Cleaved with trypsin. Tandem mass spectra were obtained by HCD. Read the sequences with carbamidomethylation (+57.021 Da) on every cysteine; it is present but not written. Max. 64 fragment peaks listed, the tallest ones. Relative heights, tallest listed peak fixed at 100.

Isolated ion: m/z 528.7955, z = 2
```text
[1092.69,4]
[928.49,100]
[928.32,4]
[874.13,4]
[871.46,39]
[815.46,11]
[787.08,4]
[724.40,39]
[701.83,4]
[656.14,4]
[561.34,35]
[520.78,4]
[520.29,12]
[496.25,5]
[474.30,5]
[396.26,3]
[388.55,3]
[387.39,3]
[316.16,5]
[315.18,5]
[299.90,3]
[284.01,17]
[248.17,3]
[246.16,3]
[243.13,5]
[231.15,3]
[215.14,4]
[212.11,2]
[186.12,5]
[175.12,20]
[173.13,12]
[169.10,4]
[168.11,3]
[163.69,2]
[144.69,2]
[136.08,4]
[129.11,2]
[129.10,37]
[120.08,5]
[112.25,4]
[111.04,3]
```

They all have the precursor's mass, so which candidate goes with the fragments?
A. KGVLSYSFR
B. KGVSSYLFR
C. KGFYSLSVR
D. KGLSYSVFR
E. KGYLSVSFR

C

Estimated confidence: secure
What each peak is: imm(F) at 120.08, imm(Y) at 136.08, b2-18 at 168.11, b2-17 at 169.10, y1 at 175.12, b2 at 186.12, b3-18 at 315.18, b3-17 at 316.16, y4 at 474.30, b4 at 496.25, precursor-17^2 at 520.29, y5 at 561.34, y6 at 724.40, y7 at 871.46, y8 at 928.49